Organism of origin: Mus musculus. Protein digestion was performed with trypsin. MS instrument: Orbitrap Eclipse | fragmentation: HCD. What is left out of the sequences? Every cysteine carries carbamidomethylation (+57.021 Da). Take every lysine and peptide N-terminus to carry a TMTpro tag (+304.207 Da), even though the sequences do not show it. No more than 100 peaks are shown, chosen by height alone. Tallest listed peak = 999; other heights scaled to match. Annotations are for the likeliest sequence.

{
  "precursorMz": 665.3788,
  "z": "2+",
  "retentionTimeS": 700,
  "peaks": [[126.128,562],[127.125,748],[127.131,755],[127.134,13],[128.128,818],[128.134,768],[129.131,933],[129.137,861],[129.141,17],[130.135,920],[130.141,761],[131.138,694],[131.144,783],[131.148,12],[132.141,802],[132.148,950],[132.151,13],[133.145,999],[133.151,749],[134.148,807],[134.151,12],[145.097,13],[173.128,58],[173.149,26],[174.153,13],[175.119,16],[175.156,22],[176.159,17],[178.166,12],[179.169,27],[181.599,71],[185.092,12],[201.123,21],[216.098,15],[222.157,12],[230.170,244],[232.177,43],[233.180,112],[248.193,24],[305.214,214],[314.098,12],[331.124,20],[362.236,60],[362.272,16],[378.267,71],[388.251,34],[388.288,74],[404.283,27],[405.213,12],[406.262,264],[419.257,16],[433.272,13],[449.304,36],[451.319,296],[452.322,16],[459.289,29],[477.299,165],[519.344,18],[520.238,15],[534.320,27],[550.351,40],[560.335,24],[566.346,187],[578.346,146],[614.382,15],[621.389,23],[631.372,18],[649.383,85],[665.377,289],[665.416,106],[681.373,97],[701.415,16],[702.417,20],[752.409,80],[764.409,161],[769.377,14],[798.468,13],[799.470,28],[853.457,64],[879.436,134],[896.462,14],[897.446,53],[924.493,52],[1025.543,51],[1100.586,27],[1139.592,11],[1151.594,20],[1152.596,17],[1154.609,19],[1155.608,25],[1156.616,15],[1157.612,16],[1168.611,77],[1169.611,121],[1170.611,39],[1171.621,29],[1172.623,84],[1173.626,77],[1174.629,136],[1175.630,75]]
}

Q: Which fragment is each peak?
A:
mz,ion
126.128,tag reporter
127.125,tag reporter
127.131,tag reporter
127.134,tag reporter
128.128,tag reporter
128.134,tag reporter
129.131,tag reporter
129.137,tag reporter
129.141,tag reporter
130.135,tag reporter
130.141,tag reporter
131.138,tag reporter
131.144,tag reporter
131.148,tag reporter
132.141,tag reporter
132.148,tag reporter
132.151,tag reporter
133.145,tag reporter
133.151,tag reporter
134.148,tag reporter
134.151,tag reporter
305.214,tag ion
378.267,a1
406.262,b1
449.304,a2
451.319,y1
452.322,y1 M+1
459.289,b2-H2O
477.299,b2
550.351,a3
560.335,b3-H2O
566.346,y2
578.346,b3
621.389,a4
631.372,b4-H2O
649.383,b4
665.377,prec^2+
681.373,y3
752.409,y4
764.409,b5
853.457,y5
879.436,b6
924.493,y6

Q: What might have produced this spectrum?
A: TATADDK
ID confidence: 0.99
Also possible: none in contention

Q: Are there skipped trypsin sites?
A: None were missed.